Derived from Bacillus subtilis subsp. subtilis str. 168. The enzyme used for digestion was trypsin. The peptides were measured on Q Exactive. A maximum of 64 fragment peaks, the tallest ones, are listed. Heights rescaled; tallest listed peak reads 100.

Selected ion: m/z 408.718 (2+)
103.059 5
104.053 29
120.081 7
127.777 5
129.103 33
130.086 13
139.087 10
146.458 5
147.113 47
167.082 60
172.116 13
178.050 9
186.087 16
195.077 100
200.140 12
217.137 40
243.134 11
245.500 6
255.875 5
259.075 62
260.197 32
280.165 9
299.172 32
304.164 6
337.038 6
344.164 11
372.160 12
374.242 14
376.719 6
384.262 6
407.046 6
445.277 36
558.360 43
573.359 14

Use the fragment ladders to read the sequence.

Precursor m/z = 408.718, charge = 2+, neutral mass = 815.421 Da.

The y ions, taken from the C-terminus, build up from water plus a proton (19.018):
y1 147.113: +128.095 = K
y2 260.197: +113.084 = L/I
y3 374.242: +114.045 = N
y4 445.277: +71.035 = A
y5 558.360: +113.083 = L/I
Last y ion to whole peptide (MH+): 258.07 = perhaps E + E

b fragments, read from the N-terminus, starting with one proton (1.007):
b2 259.075: +258.068 = perhaps E + E
b3 372.160: +113.085 = L/I

These steps get as far as (258.068 Da)LANLK, leaving the gaps open. L is written for L/I.

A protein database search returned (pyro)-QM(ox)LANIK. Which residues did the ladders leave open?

(pyro)-QM(ox) weighs 258.067, for the gap of 258.068.
Whole peptide: calculated 815.421 Da, measured 815.421.

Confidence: 99%
Interpreted peaks:
b_2-CH4SO: 195.077
b_2: 259.075
y_1: 147.113
y_5: 558.360
y_4: 445.277
y_1-H2O: 129.103
y_2: 260.197
internal LAN: 299.172
immonium M: 104.053
internal AN: 186.087
y_3: 374.242
y_1-NH3: 130.086
b_3: 372.160
a_3: 344.164
precursor-CH4SO++: 376.719